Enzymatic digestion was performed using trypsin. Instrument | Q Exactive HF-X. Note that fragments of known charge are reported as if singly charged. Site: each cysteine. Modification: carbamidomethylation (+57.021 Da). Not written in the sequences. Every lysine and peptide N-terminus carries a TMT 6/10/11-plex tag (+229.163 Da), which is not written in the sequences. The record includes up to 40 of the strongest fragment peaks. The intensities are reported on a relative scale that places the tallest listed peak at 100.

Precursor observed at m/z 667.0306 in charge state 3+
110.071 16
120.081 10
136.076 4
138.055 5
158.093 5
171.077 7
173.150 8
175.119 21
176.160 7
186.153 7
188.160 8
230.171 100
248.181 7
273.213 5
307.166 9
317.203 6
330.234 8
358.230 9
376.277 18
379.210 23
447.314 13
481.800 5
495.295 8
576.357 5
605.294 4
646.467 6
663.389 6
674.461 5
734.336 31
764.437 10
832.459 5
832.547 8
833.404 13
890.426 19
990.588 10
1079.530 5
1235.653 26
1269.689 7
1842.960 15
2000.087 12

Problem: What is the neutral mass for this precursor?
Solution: By the relation M = (m/z − 1.00728) × 3, M is 1998.070 Da.

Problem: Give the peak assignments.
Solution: 230.171 cleaved tag, 317.203 b1, 376.277 y1, 447.314 y2, 495.295 b4++, 576.357 y3, 646.467 a2, 663.389 y4, 674.461 b2, 764.437 y5, 832.547 a3, 1235.653 b6

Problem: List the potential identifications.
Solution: SKWEMDTSEAK
Estimated confidence: 99%

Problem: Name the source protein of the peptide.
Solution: YLP motif-containing protein 1 (YLPM1, P49750), residues 2043 to 2053.

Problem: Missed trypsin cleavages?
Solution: Uncut after K2; total 1.

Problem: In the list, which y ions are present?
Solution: y1, y2, y3, y4 and y5.

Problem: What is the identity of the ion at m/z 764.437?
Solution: m/z 764.437 is assigned as y5, that is, the last 5 residues (TSEAK), charge 1+.